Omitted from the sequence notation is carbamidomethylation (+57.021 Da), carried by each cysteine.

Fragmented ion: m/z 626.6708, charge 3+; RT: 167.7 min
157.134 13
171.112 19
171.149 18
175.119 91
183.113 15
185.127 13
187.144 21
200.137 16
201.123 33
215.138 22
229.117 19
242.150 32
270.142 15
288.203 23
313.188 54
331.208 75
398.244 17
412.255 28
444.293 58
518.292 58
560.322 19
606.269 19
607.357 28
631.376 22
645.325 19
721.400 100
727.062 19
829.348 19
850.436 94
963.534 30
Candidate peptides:
1. IQAVVSSETLENYLGVR: high
Mods: none
Formula: C82H136N22O28
Theoretical neutral mass: 1876.9894 Da
Mass error: +0.6 ppm
Share of listed intensity explained: 65%
Cleavages seen: 10 of 16
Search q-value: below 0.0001
Precursor neutral mass: 1876.991 Da
Residues whose order the peaks leave open: I1-Q2, V5-T9, G15-V16
What each peak is: [(171.112, "internal AV"), (175.119, "y1"), (187.144, "internal TL-CO"), (215.138, "internal TL"), (242.150, "b2"), (313.188, "b3"), (331.208, "y3"), (412.255, "b4"), (444.293, "y4"), (607.357, "y5"), (721.400, "y6"), (850.436, "y7"), (963.534, "y8")]

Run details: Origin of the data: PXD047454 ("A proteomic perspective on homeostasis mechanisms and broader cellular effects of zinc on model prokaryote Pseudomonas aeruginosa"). This sample is of Pseudomonas aeruginosa PAO1 origin. Recorded for this sample: material: cells; medium: M9 minimal medium; time: 16 h (mid-log phase). The digest was prepared with trypsin. Recorded on Q Exactive.